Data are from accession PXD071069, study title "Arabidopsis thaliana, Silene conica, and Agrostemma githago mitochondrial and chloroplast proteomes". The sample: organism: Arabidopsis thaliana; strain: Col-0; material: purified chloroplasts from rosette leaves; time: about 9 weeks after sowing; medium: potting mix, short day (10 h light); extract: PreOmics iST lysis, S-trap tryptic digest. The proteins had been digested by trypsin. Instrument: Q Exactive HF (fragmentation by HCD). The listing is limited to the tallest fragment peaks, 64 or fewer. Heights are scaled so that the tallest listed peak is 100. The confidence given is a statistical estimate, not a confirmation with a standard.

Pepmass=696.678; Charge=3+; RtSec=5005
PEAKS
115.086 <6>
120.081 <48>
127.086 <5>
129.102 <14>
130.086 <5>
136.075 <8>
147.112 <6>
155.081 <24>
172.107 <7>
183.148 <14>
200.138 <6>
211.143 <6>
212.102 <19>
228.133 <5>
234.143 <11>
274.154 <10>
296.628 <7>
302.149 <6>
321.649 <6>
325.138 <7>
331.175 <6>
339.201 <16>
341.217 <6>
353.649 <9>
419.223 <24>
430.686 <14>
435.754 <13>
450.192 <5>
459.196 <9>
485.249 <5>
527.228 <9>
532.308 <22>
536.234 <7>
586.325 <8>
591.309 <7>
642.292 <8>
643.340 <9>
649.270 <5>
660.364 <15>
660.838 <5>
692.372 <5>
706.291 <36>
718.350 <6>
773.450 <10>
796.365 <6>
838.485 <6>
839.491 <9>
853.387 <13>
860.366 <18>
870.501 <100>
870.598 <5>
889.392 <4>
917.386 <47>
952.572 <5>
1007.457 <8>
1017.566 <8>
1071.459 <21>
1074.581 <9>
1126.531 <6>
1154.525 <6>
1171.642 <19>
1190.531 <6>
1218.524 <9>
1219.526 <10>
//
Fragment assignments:
147.11 y(1)
234.14 y(2)
419.22 y(4)
532.31 y(5)
660.36 y(6)
773.45 y(7)
870.50 y(8)
435.75 y(8)++
1017.57 y(9)
1074.58 y(10)
1171.64 y(11)
586.33 y(11)++
643.34 y(13)++
331.18 b(3)
296.63 b(6)++
649.27 b(7)
325.14 b(7)++
706.29 b(8)
353.65 b(8)++
860.37 b(10)
430.69 b(10)++
917.39 b(11)
459.20 b(11)++
1071.46 b(13)
536.23 b(13)++
1218.52 b(14)
129.10 y(1)-H2O
130.09 y(1)-NH3
642.29 b(8)-CH4SO
796.37 b(10)-CH4SO
853.39 b(11)-CH4SO
450.19 b(11)-H2O++
1007.46 b(13)-CH4SO
527.23 b(13)-H2O++
1154.53 b(14)-CH4SO
889.39 a(11)
1190.53 a(14)
127.09 int GP-CO
155.08 int GP
183.15 int PL-CO
211.14 int PL
212.10 int GGP
302.15 int PGF
339.20 int PLQ
120.08 imm(F)
1219.53 b(14) 13C
Candidate: RSSGGM(+15.99)GGPGGPGFPLQIGQSK
P(correct): 99%
Calculated mass: 2087.0218 Da
Cleavages seen: 16 of 21
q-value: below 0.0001
Observed mass: 2087.012 Da
Residues the ladder does not order: R1-S3, G4-M6, G19-Q20